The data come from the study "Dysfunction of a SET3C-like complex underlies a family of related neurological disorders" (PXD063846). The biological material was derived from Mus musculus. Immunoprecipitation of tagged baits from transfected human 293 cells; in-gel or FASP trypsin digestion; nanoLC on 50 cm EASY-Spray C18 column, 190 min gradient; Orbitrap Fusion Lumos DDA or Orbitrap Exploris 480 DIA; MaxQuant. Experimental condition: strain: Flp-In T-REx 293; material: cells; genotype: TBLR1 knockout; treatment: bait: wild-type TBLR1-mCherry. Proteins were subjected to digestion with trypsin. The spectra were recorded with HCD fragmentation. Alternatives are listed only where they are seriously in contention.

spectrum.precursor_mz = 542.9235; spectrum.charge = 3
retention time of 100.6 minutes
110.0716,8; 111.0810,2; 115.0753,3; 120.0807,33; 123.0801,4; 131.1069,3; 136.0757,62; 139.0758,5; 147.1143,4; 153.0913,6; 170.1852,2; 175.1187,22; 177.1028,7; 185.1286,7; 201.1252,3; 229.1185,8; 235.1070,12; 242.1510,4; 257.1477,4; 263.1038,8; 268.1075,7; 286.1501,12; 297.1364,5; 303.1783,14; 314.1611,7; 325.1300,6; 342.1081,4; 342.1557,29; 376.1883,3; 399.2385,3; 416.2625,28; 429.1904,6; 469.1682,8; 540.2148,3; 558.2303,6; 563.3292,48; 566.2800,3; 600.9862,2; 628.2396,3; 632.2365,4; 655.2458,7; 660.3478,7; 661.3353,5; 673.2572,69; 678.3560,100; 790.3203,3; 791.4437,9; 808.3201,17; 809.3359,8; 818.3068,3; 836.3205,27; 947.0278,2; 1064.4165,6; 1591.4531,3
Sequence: (cam)-FHSEDYIDFLQR, probability 0.60 / FH(cam)SEDYIDFLQR, probability 0.10 / something else, probability 0.30
Measured neutral mass: 1625.749 Da
Assigned peaks, assuming the first: 110.0716 (immonium H), 120.0807 (immonium F), 136.0757 (immonium Y), 175.1187 (y(1)), 177.1028 (a(1)), 201.1252 (int(ID-CO)), 229.1185 (int(ID)), 235.1070 (int(DF-CO)), 242.1510 (int(LQ)), 263.1038 (int(DF)), 286.1501 (y(2)-NH3), 303.1783 (y(2)), 314.1611 (a(2)), 342.1557 (b(2)), 376.1883 (int(IDF)), 399.2385 (y(3)-NH3), 416.2625 (y(3)), 429.1904 (b(3)), 469.1682 (int(HSED)), 540.2148 (b(4)-H2O), 558.2303 (b(4)), 563.3292 (y(4)), 655.2458 (b(5)-H2O), 660.3478 (y(5)-H2O), 661.3353 (y(5)-NH3), 673.2572 (b(5)), 678.3560 (y(5)), 791.4437 (y(6)), 808.3201 (a(6)), 818.3068 (b(6)-H2O), 836.3205 (b(6))